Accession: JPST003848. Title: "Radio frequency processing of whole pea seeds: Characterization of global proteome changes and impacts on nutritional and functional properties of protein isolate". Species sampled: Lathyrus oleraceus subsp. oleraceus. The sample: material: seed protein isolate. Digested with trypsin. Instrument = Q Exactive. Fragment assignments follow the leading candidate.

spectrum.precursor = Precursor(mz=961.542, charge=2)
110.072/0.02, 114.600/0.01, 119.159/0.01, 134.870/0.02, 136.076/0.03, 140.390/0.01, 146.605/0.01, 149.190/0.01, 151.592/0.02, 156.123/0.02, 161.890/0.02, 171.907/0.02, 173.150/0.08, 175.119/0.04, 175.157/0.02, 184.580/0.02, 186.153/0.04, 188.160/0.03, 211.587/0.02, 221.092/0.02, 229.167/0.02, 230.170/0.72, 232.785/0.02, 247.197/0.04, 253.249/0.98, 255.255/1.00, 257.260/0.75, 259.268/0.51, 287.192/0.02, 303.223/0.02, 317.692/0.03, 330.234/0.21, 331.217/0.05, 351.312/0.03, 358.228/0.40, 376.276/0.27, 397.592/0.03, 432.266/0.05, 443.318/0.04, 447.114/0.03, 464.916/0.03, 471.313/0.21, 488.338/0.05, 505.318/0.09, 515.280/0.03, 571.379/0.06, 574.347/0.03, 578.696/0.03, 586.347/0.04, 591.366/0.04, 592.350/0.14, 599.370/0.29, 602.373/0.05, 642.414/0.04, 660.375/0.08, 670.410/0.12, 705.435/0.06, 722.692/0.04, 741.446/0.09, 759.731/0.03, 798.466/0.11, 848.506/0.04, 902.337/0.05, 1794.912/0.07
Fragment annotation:
376.276: y1 +K[TMT6plex]
505.318: y2 +E
592.350: y3 +S
705.435: y4 +I
358.228: b1 +[TMT6plex]-Q
471.313: b2 +L
599.370: b3 +Q
670.410: b4 +A
741.446: b5 +A
798.466: b6 +G
330.234: a1
443.318: a2
571.379: a3
642.414: a4
136.076: imm. Y
230.170: cleaved tag
Assignment: [TMT6plex]-QLQAAGYQQISEK[TMT6plex] [99%]
Molecular formula: C79[13C]8H142N20[15N]2O26
Theoretical neutral mass: 1921.0675 Da
Explained intensity: 38%
Bonds covered: 10 of 12
Protein match: Aspartyl aminopeptidase (KIW84_054054, A0A9D4WUR9)
Residues: 34-46
Taxon: Pisum sativum
Residues whose order the peaks leave open: Y7-Q9